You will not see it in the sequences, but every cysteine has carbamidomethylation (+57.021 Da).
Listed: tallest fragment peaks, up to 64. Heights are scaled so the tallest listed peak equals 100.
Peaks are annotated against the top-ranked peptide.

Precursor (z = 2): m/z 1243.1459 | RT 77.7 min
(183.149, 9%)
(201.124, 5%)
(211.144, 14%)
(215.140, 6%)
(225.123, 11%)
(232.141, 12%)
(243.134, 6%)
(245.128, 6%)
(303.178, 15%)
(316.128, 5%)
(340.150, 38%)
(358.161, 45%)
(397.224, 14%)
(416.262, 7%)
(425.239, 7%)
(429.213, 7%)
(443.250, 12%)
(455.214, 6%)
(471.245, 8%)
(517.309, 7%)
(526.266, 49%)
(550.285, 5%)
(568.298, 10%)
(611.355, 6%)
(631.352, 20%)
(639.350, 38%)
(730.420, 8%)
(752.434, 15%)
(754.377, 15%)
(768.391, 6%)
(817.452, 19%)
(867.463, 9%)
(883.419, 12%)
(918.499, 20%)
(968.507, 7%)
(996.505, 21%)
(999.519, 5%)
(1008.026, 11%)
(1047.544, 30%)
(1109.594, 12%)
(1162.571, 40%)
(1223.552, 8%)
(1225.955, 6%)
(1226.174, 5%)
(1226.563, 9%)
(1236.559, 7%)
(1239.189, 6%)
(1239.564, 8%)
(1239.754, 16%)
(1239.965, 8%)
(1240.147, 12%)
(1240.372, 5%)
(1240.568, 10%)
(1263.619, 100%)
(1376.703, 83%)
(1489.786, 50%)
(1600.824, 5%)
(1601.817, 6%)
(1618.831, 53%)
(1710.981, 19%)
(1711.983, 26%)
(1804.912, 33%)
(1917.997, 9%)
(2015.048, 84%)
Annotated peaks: {"183.149": "internal-IP-CO", "211.144": "internal-IP", "215.140": "a2", "225.123": "b2-H2O", "232.141": "y2", "243.134": "b2", "303.178": "y3", "316.128": "internal-WE", "340.150": "b3-H2O", "358.161": "b3", "397.224": "internal-PLW", "416.262": "y4", "429.213": "internal-LWE", "443.250": "a4", "471.245": "b4", "517.309": "y5", "526.266": "internal-PLWE", "550.285": "b5-H2O", "568.298": "b5", "631.352": "y6", "639.350": "internal-PLWEI", "730.420": "y7", "752.434": "internal-PLWEII", "817.452": "y8", "867.463": "b7", "918.499": "y9", "968.507": "a8", "996.505": "b8", "999.519": "y18-NH3++", "1008.026": "y18++", "1047.544": "y10", "1109.594": "b9", "1162.571": "y11", "1263.619": "y12", "1376.703": "y13", "1489.786": "y14", "1600.824": "y15-H2O", "1601.817": "y15-NH3", "1618.831": "y15", "1804.912": "y16", "1917.997": "y17", "2015.048": "y18"}
First choice: ELDIPLWEIITDETSVNTLAGR
Posterior probability: 99%
Other possibilities: none close
Molecular formula: C110H177N27O38 | Precursor mass error: +1.0 ppm | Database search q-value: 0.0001 | Organism: Synechocystis sp. | Neutral mass: 2484.277 Da

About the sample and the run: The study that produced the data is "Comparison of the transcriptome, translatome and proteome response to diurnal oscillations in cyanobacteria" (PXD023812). In terms of species, the sample is from Synechocystis sp. PCC 6803 substr. GT-I. Sample conditions: strain: PCC 6803 substrain GT-I; material: cells; medium: BG-11; setting: turbidostat photobioreactor, artificial day-night light regime, 7% CO2. For digestion, trypsin was used. MS2 spectra: HCD, acquired on Q Exactive HF.